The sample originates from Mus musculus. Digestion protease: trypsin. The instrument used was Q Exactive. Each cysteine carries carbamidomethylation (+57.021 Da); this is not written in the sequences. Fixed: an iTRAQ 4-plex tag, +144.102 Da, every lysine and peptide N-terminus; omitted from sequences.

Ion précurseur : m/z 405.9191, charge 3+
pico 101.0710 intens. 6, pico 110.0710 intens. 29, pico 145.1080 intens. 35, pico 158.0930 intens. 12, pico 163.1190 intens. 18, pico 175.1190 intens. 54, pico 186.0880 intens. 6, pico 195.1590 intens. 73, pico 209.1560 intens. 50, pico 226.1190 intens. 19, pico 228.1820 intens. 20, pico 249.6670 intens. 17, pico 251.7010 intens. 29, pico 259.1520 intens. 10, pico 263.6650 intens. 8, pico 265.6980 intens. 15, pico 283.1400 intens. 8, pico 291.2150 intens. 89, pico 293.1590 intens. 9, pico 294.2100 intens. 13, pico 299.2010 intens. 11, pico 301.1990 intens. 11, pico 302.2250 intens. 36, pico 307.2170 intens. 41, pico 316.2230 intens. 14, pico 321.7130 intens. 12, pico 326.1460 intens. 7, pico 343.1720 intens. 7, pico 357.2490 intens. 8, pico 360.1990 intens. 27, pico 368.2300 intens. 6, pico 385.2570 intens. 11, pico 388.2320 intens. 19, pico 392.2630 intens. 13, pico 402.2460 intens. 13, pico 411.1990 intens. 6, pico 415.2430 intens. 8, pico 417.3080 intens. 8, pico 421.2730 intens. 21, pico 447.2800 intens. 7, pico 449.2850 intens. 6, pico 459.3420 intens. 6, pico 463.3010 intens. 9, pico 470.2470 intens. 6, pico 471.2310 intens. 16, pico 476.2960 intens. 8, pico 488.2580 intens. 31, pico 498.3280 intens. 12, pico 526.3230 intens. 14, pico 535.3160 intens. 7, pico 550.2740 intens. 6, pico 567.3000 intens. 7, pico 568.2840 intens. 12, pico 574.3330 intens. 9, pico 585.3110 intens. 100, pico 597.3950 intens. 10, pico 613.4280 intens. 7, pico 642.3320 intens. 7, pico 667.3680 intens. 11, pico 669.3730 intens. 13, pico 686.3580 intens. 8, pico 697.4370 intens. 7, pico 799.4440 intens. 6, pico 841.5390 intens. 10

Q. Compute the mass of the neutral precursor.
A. It is 1214.735 Da, since (m/z − 1.00728) × 3 gives that value.

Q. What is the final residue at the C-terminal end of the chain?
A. The residue is arginine (R).

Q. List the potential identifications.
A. KLTPQGQR
Conf.: 99%

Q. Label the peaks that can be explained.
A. Imm-Q = 101.0710, cleaved tag = 145.1080, y1-NH3 = 158.0930, y1 = 175.1190, b1^2 = 209.1560, b2^2 = 265.6980, internal-PQG = 283.1400, y5^2 = 293.1590, b3-H2O^2 = 307.2170, b3^2 = 316.2230, y3-NH3 = 343.1720, y3 = 360.1990, internal-PQGQ = 411.1990, b1 = 417.3080, y4-H2O = 470.2470, y4-NH3 = 471.2310, y4 = 488.2580, y5-NH3 = 568.2840, y5 = 585.3110, b3-H2O = 613.4280, y6 = 686.3580, y7 = 799.4440